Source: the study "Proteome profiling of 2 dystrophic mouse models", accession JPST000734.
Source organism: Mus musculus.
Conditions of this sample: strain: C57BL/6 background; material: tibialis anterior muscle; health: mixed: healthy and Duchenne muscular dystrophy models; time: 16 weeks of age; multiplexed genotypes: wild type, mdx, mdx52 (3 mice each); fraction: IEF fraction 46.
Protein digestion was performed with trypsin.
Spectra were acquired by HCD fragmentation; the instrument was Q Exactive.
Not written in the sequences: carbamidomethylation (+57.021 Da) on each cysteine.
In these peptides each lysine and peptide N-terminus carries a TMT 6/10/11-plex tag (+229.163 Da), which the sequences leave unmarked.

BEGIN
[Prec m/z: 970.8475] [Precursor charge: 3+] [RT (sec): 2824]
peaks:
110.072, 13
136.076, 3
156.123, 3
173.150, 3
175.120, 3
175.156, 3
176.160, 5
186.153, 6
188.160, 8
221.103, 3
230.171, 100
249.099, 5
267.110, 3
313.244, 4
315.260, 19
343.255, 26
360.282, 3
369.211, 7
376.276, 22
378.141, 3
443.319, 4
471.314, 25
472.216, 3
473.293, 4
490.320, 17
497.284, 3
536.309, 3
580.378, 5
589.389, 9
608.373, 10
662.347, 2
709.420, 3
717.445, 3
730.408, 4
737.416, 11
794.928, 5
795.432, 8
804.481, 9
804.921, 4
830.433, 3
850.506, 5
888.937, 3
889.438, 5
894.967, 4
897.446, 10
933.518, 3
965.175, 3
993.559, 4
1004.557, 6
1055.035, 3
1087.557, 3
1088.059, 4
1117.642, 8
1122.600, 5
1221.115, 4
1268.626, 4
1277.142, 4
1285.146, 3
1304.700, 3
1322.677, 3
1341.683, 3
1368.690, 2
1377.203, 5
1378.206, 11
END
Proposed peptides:
* IQHELE(+14.02)EAEERADIAESQVNK | 45%
* LQHELE(+14.02)EAEERADIAESQVNK | 45%
These differ only by I and L, which have the same mass.
Peak annotations, assuming the first: 376.276 [y1], 490.320 [y2], 589.389 [y3], 717.445 [y4], 804.481 [y5], 933.518 [y6], 1004.557 [y7], 1117.642 [y8], 730.408 [y11++], 794.928 [y12++], 894.967 [y14++], 1087.557 [y17++], 343.255 [b1], 471.314 [b2], 608.373 [b3], 737.416 [b4], 369.211 [b4++], 850.506 [b5], 993.559 [b6], 497.284 [b6++], 1122.600 [b7], 1322.677 [b9], 897.446 [b13++], 473.293 [y2-NH3], 888.937 [b13-NH3++], 315.260 [a1], 443.319 [a2], 580.378 [a3], 709.420 [a4], 965.175 [p-NH3+++], 249.099 [int HE-H2O], 267.110 [int HE], 472.216 [int ERAD], 110.072 [imm. H], 230.171 [intact tag], 795.432 [y12++ isotope], 889.438 [b13-NH3++ isotope], 1088.059 [y17++ isotope]